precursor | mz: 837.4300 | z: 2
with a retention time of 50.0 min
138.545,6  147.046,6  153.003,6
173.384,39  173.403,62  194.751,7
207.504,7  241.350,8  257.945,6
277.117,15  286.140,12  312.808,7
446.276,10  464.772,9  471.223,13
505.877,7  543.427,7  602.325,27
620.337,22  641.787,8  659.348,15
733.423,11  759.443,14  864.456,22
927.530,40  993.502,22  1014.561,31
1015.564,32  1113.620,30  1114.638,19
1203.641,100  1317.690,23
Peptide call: DLGANPIEMISSLASR [confident, 99%]
Monoisotopic mass: 1672.8454 Da; Protein: Mycothiol-dependent maleylpyruvate isomerase metal-binding domain-containing protein (FEAC_10600, A0A0D8FV24); Observed mass: 1672.845 Da
Fragment annotation:
* 286.140 = b3
* 446.276 = y4
* 471.223 = b5
* 602.325 = y11++
* 620.337 = y6
* 659.348 = y12++
* 733.423 = y7
* 864.456 = y8
* 993.502 = y9
* 1203.641 = y11
* 1317.690 = y12

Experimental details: The sample originates from Ferrimicrobium acidiphilum DSM 19497. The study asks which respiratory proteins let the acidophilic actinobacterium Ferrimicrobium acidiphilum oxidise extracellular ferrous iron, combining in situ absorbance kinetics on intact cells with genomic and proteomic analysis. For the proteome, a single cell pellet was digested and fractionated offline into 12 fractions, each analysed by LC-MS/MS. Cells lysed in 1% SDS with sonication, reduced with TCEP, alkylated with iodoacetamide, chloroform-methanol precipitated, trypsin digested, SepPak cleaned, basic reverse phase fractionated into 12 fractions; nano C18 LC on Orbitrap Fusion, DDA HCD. The peptides come from proteins digested with trypsin. MS instrument: Orbitrap Fusion | fragmentation: HCD.